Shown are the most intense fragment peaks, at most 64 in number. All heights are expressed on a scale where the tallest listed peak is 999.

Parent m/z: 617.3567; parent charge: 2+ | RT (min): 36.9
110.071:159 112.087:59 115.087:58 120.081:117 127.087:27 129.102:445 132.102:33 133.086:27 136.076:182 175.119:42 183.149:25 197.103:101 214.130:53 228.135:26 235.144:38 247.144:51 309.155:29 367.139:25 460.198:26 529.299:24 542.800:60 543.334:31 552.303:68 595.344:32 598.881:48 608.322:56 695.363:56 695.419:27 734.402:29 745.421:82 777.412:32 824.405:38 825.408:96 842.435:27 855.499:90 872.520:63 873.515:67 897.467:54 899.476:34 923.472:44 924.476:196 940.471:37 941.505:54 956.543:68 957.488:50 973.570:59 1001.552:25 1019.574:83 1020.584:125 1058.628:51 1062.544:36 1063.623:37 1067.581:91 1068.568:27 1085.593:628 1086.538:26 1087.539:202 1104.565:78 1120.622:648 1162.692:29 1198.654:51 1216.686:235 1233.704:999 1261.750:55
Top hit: GRFKNLRETL (very strong, 99%)
Precursor error: -0.1 ppm | Backbone bonds with an ion: 5 of 9 | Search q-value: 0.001 | Order taken from the database: G1-R2, N5-R7, E8-T9
Ion assignments: 132.102: y1; 745.421: y6; 873.515: y7; 1020.584: y8; 214.130: b2; 872.520: b7; 197.103: b2-NH3; 855.499: b7-NH3; 1085.593: b9-NH3; 542.800: b9-H2O++; 1233.704: parent; 112.087: imm. R-NH3; 120.081: imm. F

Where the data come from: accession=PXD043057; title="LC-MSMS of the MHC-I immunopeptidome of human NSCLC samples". In terms of species, the sample is from Homo sapiens. The sample: material: lung tumor tissue; clinical group: non-small cell lung carcinoma; extract: MHC class I immunoprecipitation (W6/32), eluted peptides. The peptides were not produced by a protease digestion step. The instrument in this experiment was orbitrap.